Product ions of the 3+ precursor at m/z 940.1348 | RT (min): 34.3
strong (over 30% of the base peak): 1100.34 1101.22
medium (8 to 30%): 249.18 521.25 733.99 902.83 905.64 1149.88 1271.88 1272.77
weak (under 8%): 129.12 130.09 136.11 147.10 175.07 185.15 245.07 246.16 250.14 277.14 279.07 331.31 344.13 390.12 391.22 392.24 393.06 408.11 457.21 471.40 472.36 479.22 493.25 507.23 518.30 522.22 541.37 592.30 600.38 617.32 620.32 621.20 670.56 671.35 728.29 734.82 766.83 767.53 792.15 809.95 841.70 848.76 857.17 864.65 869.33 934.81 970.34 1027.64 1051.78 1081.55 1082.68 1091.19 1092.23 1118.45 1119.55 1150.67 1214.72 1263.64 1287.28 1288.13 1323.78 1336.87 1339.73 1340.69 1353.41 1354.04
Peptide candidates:
  IYDEVPYEKVQDEEPQRPTGAQVK, probability 99%
Modifications: none
Chemical formula: C124H192N32O43
Theoretical neutral mass: 2817.3821 Da
Precursor error: +0.2 ppm
Share of listed intensity explained: 55%
Organism: Mus musculus
Fragment matches:
- 129.12: y1-H2O
- 136.11: imm Y
- 147.10: y1
- 249.18: a2
- 277.14: b2
- 392.24: b3
- 393.06: b3 isotope
- 521.25: b4
- 522.22: b4 isotope
- 541.37: y10²⁺
- 620.32: b5
- 621.20: b5 isotope
- 670.56: y12²⁺
- 733.99: y19³⁺
- 841.70: y15²⁺
- 869.33: b14²⁺
- 902.83: y23³⁺
- 905.64: y16²⁺
- 1081.55: y10
- 1082.68: y10 isotope
- 1100.34: y19²⁺
- 1149.88: y20²⁺
- 1271.88: y22²⁺
- 1287.28: b22²⁺
- 1339.73: y12
- 1340.69: y12 isotope
- 1353.41: y23²⁺

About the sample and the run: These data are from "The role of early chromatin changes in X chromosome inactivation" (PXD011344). Sample species: Mus musculus. The sample: strain: TX1072 female embryonic stem cell line or derived clone; material: embryonic stem cell nuclear extract; extract: anti-FLAG immunoprecipitation, on-bead digest. Proteins were digested with trypsin. Setup: Orbitrap Fusion, HCD. Fragments were measured at unit resolution, so match them within 0.5 m/z.